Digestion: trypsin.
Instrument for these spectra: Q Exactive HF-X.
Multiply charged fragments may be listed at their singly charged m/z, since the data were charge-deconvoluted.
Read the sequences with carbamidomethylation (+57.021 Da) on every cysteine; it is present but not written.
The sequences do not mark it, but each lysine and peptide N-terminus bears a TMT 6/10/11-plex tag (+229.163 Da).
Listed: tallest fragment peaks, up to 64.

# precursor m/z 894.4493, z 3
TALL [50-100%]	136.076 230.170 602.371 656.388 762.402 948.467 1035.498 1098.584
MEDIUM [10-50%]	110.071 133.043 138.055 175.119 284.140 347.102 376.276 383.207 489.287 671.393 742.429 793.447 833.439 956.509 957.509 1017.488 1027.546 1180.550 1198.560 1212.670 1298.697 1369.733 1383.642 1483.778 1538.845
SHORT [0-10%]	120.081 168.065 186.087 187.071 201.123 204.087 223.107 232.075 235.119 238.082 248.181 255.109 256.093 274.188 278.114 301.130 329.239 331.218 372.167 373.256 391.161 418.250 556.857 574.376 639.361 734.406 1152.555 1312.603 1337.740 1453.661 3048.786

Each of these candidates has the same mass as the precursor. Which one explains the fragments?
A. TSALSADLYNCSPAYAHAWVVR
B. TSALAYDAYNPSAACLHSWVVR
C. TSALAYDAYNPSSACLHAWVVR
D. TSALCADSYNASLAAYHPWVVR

D, namely TSALCADSYNASLAAYHPWVVR. Looking at matched b and y ions, we get 7 for A, 7 for B, 7 for C and 22 for D.

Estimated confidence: 0.99
Annotated peaks: 110.07 H immonium; 133.04 C(cam) immonium; 136.08 Y immonium; 175.12 y1; 186.09 internal NA; 187.07 internal AD; 201.12 internal SL; 230.17 intact tag; 232.08 internal CA; 235.12 internal HP; 274.19 y2; 278.11 internal YN; 284.14 internal PW; 301.13 internal YH; 331.22 b1; 347.10 internal CAD; 372.17 internal AYH; 373.26 y3; 383.21 internal PWV; 418.25 b2; 489.29 b3; 574.38 a4; 602.37 b4; 639.36 y5-NH3; 656.39 y5; 734.41 a5; 762.40 b5; 793.45 y6; 833.44 b6; 948.47 b7; 956.51 y7; 1017.49 b8-H2O; 1027.55 y8; 1035.50 b8; 1098.58 y9; 1180.55 b9-H2O; 1198.56 b9; 1298.70 y11; 1312.60 b10; 1369.73 y12; 1383.64 b11; 1483.78 y13